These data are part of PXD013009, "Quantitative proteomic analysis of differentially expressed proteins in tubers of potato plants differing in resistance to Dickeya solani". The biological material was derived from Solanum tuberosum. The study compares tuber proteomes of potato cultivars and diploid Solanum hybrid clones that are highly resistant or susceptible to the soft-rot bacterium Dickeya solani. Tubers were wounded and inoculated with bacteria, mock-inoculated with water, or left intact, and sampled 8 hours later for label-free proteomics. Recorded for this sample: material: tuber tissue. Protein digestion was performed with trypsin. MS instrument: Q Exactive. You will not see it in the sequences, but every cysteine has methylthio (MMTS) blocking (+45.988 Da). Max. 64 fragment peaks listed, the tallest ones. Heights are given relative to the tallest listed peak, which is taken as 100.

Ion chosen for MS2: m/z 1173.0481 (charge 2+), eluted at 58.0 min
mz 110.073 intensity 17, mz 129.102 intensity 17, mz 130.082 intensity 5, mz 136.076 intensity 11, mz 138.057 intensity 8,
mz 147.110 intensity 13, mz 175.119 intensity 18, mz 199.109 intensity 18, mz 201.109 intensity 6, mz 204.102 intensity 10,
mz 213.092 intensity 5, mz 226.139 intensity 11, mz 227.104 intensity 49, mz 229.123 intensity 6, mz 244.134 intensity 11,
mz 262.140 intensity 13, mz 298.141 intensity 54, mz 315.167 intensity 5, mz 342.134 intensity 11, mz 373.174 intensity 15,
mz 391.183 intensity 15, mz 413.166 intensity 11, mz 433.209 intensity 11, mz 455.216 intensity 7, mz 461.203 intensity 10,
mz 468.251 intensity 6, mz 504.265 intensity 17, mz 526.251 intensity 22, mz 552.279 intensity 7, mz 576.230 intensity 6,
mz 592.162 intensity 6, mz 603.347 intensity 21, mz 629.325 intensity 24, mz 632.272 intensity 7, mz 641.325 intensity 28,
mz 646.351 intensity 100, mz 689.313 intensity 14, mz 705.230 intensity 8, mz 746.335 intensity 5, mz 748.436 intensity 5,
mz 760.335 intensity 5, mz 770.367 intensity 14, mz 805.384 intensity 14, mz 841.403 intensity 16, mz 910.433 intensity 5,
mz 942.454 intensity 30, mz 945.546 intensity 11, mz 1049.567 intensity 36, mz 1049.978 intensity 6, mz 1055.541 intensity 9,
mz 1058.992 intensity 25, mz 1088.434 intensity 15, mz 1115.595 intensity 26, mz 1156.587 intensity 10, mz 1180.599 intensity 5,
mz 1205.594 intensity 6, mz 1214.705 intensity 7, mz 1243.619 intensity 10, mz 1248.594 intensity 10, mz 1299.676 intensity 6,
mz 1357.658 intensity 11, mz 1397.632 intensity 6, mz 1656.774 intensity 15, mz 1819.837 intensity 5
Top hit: LDPEAYGNQNSTITAEHIEDK (prob. 99%)
Modified residues: none
Matched intensity: 47%
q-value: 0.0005
Precursor neutral mass: 2344.082 Da
What each peak is:
Imm-H: 110.073
y1-H2O: 129.102
Imm-Y: 136.076
b2: 229.123
y2-H2O: 244.134
y2: 262.140
int. PEA: 298.141
y3-H2O: 373.174
y3: 391.183
int. DPEA: 413.166
b4: 455.216
int. PEAY: 461.203
y4: 504.265
b5: 526.251
int. PEAYGN: 632.272
y5: 641.325
b6: 689.313
b7: 746.335
y6: 770.367
y7: 841.403
y16²⁺: 910.433
y8: 942.454
y19-H2O²⁺: 1049.978
y9: 1055.541
y19²⁺: 1058.992
y10: 1156.587
y11: 1243.619
y12: 1357.658
y15: 1656.774
y16: 1819.837